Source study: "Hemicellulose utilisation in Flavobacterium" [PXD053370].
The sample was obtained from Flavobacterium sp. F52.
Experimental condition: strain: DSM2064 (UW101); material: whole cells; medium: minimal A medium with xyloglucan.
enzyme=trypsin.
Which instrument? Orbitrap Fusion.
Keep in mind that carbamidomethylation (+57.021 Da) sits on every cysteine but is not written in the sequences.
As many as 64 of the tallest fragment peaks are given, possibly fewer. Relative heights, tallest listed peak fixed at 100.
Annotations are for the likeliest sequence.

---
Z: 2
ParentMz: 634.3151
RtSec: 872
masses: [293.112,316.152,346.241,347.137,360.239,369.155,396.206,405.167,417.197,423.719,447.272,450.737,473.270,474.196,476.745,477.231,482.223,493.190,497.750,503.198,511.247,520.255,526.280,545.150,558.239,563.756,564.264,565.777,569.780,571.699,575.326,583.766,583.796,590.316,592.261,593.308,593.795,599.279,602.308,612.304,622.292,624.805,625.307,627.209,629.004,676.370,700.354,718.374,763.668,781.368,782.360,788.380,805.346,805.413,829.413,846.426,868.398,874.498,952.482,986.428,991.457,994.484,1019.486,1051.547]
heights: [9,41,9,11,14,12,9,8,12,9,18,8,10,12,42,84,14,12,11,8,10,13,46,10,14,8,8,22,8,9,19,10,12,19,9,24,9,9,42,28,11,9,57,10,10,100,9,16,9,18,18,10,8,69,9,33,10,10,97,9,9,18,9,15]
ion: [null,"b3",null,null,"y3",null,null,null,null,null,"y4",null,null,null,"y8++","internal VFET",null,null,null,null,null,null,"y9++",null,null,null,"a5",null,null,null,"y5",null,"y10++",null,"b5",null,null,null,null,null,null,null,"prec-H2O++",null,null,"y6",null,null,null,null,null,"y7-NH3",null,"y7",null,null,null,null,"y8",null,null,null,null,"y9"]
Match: TDVFETQSGKR
ID confidence: confident
Precursor mass error: -3.8 ppm; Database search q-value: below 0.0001; Observed mass: 1266.616 Da; Order not shown by the fragments: G9-R11